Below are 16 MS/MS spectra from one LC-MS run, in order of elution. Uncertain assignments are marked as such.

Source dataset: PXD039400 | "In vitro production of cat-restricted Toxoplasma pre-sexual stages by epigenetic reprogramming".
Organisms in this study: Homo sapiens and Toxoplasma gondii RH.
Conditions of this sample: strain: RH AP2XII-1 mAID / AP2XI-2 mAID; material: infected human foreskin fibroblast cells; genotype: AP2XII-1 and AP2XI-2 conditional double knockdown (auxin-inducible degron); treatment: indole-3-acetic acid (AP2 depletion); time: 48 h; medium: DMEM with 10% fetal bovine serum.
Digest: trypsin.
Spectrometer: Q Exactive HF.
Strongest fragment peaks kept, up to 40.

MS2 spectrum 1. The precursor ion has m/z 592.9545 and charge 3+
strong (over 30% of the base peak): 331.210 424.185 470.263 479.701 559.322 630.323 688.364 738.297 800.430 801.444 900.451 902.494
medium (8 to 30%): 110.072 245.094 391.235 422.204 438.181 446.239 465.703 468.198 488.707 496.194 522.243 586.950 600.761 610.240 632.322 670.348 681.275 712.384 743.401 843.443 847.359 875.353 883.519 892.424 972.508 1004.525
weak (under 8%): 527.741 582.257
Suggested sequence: FN(-nh3)GGHNAGHTLEIDGVR (tentative, 60%); alternatively FNGGHN(-nh3)AGHTLEIDGVR (doubtful, 10%)
The fragments leave the site open.
Annotated peaks, taking the likeliest candidate: [(110.072, "imm(H)"), (245.094, "b2"), (331.210, "y3"), (438.181, "b9(2+)"), (446.239, "y4"), (468.198, "a5"), (479.701, "b10-18(2+)"), (488.707, "b10(2+)"), (496.194, "b5"), (559.322, "y5"), (586.950, "parent-18(3+)"), (600.761, "b12-18(2+)"), (610.240, "b6"), (632.322, "y12-18(2+)"), (670.348, "y6-18"), (681.275, "b7"), (688.364, "y6"), (738.297, "b8"), (801.444, "y7"), (847.359, "a9"), (875.353, "b9"), (902.494, "y8")]

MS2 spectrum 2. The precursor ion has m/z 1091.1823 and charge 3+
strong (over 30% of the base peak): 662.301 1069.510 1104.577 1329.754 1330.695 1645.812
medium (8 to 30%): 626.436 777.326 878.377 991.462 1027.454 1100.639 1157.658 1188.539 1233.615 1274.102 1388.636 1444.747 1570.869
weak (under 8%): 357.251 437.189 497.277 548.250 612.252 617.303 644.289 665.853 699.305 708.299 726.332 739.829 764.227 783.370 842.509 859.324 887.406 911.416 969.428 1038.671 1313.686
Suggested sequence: M(ox)PGYFIKDDEEHFSNNPEFDTDRIPIK picked at isotope +1 (leaning, 70%); alternatively MP(ox)GYFIKDDEEHFSNNPEFDTDRIPIK picked at isotope +1 (doubtful, 15%)
The fragments leave the site open.
Annotated peaks, taking the likeliest candidate: [(357.251, "y3"), (548.250, "b5-64"), (612.252, "b5"), (626.436, "y5"), (665.853, "y11(2+)"), (739.829, "b12(2+)"), (842.509, "y7"), (1069.510, "parent-64(3+)"), (1313.686, "y11-17"), (1330.695, "y11"), (1444.747, "y12"), (1645.812, "y14")]

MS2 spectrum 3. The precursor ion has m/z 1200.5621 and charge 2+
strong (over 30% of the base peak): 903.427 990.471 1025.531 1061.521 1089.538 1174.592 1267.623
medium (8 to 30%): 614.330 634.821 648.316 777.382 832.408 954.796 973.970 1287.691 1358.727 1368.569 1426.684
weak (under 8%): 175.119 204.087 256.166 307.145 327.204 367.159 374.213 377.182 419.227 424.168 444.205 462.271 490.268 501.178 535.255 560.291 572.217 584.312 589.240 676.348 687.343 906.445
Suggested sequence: SC(cam)GFPEM(ox)SQALLASAGAC(cam)AVAQR picked at isotope +2 (fairly confident, 90%)
Mods: carbamidomethylation on C2, oxidation on M7 and carbamidomethylation on C18 | Calculated mass: 2397.0875 Da
Annotated peaks: [(175.119, "y1"), (374.213, "y3"), (832.408, "y8"), (973.970, "y19(2+)"), (990.471, "y10"), (1061.521, "y11"), (1174.592, "y12"), (1287.691, "y13"), (1358.727, "y14")]

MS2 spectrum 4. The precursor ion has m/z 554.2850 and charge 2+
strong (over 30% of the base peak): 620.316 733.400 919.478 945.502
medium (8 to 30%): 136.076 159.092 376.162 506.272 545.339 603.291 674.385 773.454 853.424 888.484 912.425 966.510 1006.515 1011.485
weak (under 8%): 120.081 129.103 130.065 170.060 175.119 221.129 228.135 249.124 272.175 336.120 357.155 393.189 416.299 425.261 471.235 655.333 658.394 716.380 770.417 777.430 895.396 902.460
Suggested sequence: TSWLNLW(diox)R (fairly confident, 90%)
Mods: dioxidation on W7 | Calculated mass: 1106.5509 Da
Annotated peaks: [(159.092, "imm(W)"), (175.119, "y1"), (228.135, "LN internal"), (357.155, "b3-18"), (376.162, "y2-17"), (393.189, "y2"), (506.272, "y3"), (603.291, "y4-17"), (620.316, "y4"), (716.380, "y5-17"), (733.400, "y5"), (902.460, "y6-17"), (919.478, "y6"), (1006.515, "y7")]

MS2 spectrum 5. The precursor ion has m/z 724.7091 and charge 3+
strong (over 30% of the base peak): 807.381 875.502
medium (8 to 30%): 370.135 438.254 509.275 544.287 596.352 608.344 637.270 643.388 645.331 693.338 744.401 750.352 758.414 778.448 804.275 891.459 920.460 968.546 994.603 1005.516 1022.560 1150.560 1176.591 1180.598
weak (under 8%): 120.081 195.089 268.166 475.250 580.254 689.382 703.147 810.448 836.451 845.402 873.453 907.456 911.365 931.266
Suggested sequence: GH(cam)AENALGITEFPGLVFQSK (tentative, 40%); alternatively GHAE(cam)NALGITEFPGLVFQSK (doubtful, 30%)
The fragments leave the site open.
Annotated peaks, taking the likeliest candidate: [(120.081, "imm(F)"), (268.166, "PGL internal"), (438.254, "y8(2+)"), (509.275, "y4"), (608.344, "y5"), (637.270, "b6"), (750.352, "b7"), (778.448, "y7"), (807.381, "b8"), (875.502, "y8"), (920.460, "b9"), (1022.560, "y9"), (1150.560, "b11")]

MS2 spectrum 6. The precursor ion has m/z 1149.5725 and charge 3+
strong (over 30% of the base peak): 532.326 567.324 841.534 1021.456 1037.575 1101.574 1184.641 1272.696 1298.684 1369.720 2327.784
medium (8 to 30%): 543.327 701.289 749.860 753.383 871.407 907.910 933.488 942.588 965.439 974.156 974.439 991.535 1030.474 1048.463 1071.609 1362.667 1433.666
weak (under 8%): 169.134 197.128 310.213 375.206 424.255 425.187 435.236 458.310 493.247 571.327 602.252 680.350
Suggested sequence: EEAYHAGLIHTQFTTDMNISNETPVIPIFR picked at isotope +2 (fairly confident, 90%)
Mods: none | Calculated mass: 3443.6820 Da
Annotated peaks: [(310.213, "PVI internal"), (532.326, "y4"), (701.289, "b6"), (841.534, "y7"), (871.407, "b8"), (907.910, "b16(2+)"), (942.588, "y8"), (1021.456, "b18-18(2+)"), (1030.474, "b18(2+)"), (1071.609, "y9"), (1272.696, "y11")]

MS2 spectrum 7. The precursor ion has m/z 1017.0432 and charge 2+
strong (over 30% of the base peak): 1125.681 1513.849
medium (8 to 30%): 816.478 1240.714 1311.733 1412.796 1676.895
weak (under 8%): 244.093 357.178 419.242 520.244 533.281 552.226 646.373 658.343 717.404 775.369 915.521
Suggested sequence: N(deam)QIYTTADPLVVAINPFR (fairly confident, 90%); alternatively NQ(deam)IYTTADPLVVAINPFR (doubtful, 10%)
The fragments leave the site open.
Mods: deamidation on N1 | Calculated mass: 2032.0629 Da
Annotated peaks, taking the likeliest candidate: [(244.093, "b2"), (357.178, "b3"), (419.242, "y3"), (520.244, "b4"), (533.281, "y4"), (646.373, "y5"), (717.404, "y6"), (775.369, "b7-18"), (816.478, "y7"), (1125.681, "y10"), (1240.714, "y11"), (1311.733, "y12"), (1412.796, "y13"), (1513.849, "y14"), (1676.895, "y15")]

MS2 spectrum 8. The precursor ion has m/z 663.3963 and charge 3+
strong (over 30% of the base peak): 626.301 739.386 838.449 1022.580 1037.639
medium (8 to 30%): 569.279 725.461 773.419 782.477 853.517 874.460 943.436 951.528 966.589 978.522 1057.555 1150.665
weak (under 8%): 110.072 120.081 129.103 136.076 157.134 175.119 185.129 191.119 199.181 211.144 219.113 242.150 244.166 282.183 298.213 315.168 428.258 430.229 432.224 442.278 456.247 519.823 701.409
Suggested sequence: AILIK(cam)ELQALVLGHQER (leaning, 70%)
Annotated peaks: [(110.072, "imm(H)"), (157.134, "a2"), (175.119, "y1"), (185.129, "b2"), (242.150, "LQ internal"), (298.213, "b3"), (315.168, "K(cam)E internal"), (432.224, "y3"), (569.279, "y4"), (626.301, "y5"), (725.461, "b6"), (739.386, "y6"), (838.449, "y7"), (951.528, "y8"), (966.589, "b8"), (1022.580, "y9"), (1037.639, "b9")]

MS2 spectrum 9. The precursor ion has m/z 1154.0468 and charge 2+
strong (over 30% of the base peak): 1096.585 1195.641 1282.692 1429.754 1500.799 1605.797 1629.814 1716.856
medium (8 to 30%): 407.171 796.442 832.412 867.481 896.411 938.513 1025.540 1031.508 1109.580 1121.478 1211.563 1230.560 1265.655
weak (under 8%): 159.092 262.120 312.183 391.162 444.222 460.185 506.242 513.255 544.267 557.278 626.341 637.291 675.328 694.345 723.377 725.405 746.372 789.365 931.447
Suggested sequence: GYWVMPTIFTDVSDDM(ox)TIAK picked at isotope +1 (leaning, 70%)
Annotated peaks: [(159.092, "imm(W)"), (407.171, "b3"), (506.242, "b4"), (637.291, "b5"), (694.345, "y6"), (832.412, "y8-64"), (896.411, "y8"), (1211.563, "y11")]

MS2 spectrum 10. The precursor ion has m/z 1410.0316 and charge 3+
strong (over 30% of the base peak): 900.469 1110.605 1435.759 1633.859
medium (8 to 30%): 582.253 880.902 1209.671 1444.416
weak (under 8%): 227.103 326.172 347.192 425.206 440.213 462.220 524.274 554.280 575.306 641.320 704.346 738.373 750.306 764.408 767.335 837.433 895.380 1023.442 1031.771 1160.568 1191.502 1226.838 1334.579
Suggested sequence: NAPPTNGDPTDQPDVQLNAVDIDGFPTPEVPLPVELDAEK picked at isotope +3 (leaning, 80%)
Annotated peaks: [(227.103, "PE internal"), (326.172, "PEV internal"), (347.192, "y3"), (425.206, "PTPE internal"), (440.213, "QPDV internal"), (462.220, "y4"), (524.274, "PTPEV internal"), (554.280, "PVELD internal"), (575.306, "y5"), (582.253, "PPTNGD internal"), (704.346, "y6"), (750.306, "b8-17"), (767.335, "b8"), (900.469, "y8"), (1110.605, "y10"), (1191.502, "b12-17"), (1209.671, "y11"), (1435.759, "y13"), (1633.859, "y15")]

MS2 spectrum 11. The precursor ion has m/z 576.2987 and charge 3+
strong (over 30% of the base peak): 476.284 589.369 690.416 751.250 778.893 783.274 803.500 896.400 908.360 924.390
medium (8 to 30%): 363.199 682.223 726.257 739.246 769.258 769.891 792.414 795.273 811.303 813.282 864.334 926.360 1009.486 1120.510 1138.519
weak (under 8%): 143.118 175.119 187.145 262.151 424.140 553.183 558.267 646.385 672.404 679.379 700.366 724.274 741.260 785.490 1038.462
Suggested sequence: GLGTDEESILTLLTSR with a sodium ion in place of a proton (+21.982 Da) (unlocalised) (fairly confident, 90%)
Annotated peaks: [(143.118, "a2"), (175.119, "y1"), (262.151, "y2"), (363.199, "y3"), (476.284, "y4"), (589.369, "y5"), (672.404, "y6-18"), (690.416, "y6"), (724.274, "b7"), (769.891, "y14-18(2+)"), (778.893, "y14(2+)"), (785.490, "y7-18"), (803.500, "y7"), (811.303, "b8"), (896.400, "a9"), (924.390, "b9"), (1120.510, "b11-18"), (1138.519, "b11")]

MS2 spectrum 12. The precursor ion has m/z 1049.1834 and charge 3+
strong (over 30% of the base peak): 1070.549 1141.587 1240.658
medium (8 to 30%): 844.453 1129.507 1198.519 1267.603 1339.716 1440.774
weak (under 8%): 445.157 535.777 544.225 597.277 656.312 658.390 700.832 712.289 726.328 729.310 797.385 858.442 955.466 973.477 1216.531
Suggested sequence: N(deam)EEAVGQSELASLASSMTVVAPEGEALEVAR (leaning, 80%)
Annotated peaks: [(445.157, "b4"), (535.777, "y10(2+)"), (544.225, "b5"), (658.390, "y6"), (712.289, "b7-17"), (729.310, "b7"), (844.453, "y8"), (1070.549, "y10"), (1129.507, "b11"), (1141.587, "y11"), (1198.519, "b12-18"), (1216.531, "b12"), (1240.658, "y12"), (1339.716, "y13"), (1440.774, "y14")]

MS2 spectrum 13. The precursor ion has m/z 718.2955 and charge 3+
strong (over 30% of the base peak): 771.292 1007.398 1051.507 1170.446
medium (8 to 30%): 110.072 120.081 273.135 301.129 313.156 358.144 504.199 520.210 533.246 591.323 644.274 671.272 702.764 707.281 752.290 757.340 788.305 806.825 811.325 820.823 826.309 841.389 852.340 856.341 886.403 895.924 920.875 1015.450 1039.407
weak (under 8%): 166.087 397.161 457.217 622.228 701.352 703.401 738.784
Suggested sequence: HYNTQIEEMPMEVAEFF + a calcium ion in place of two protons (+37.947 Da) (site open) (fairly confident, 90%)
Annotated peaks: [(110.072, "imm(H)"), (120.081, "imm(F)"), (166.087, "y1"), (273.135, "a2"), (301.129, "b2"), (313.156, "y2"), (358.144, "EMP internal"), (397.161, "b3-18"), (644.274, "b5"), (771.292, "b12(2+)"), (820.823, "b13(2+)"), (856.341, "b14(2+)"), (886.403, "b7"), (920.875, "b15(2+)"), (1007.398, "y8"), (1015.450, "b8")]

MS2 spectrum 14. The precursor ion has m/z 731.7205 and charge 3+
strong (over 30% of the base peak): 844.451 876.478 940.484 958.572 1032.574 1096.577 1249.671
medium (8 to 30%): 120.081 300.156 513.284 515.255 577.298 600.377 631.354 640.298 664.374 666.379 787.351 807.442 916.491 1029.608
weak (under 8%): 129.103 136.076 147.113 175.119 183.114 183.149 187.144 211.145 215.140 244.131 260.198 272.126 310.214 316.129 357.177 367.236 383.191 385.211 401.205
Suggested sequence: EALSAWEPLVGVFEGM(ox)TVLK picked at isotope +1 (fairly confident, 90%)
Mods: oxidation on M16 | Calculated mass: 2191.1235 Da
Annotated peaks: [(120.081, "imm(F)"), (129.103, "y1-18"), (147.113, "y1"), (260.198, "y2"), (310.214, "PLV internal"), (367.236, "PLVG internal"), (383.191, "b4-18"), (401.205, "b4"), (600.377, "y6-64"), (664.374, "y6"), (940.484, "y8"), (1032.574, "y10-64"), (1096.577, "b10")]

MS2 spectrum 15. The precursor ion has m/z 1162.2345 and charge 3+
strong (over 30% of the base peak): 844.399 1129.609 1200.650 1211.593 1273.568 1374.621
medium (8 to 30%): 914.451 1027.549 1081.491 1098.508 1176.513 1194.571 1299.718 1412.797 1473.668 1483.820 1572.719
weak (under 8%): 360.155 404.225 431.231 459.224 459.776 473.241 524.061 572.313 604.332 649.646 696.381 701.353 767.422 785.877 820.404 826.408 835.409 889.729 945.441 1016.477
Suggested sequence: QWSEMSHLVIPFDVIEVVTPC(cam)ATPPMDQTR picked at isotope +1 (fairly confident, 90%)
Mods: carbamidomethylation on C21 | Calculated mass: 3482.6673 Da
Annotated peaks: [(360.155, "PFD internal"), (404.225, "y3"), (459.224, "PFDV internal"), (473.241, "IPFD internal"), (701.353, "PFDVIE internal"), (785.877, "b13(2+)"), (826.408, "b14-18(2+)"), (835.409, "b14(2+)"), (844.399, "y7"), (945.441, "y8"), (1016.477, "y9"), (1081.491, "b9-17"), (1098.508, "b9"), (1176.513, "y10"), (1194.571, "b10-17"), (1211.593, "b10"), (1273.568, "y11"), (1374.621, "y12"), (1473.668, "y13")]

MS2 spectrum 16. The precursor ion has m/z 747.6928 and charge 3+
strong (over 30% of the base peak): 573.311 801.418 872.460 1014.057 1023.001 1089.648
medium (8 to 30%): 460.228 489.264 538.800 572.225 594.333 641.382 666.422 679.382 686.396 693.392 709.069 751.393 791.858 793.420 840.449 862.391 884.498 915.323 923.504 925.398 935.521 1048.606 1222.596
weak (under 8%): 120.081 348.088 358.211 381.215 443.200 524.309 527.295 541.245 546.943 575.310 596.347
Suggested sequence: GHEEFQYLDLIADIINNGR with an aluminium ion in place of three protons (+23.958 Da); the site is not settled (tentative, 40%)
Annotated peaks: [(120.081, "imm(F)"), (348.088, "b3"), (443.200, "y4-17"), (460.228, "y4"), (572.225, "b9(2+)"), (573.311, "y5"), (686.396, "y6"), (801.418, "y7"), (872.460, "y8"), (915.323, "b7")]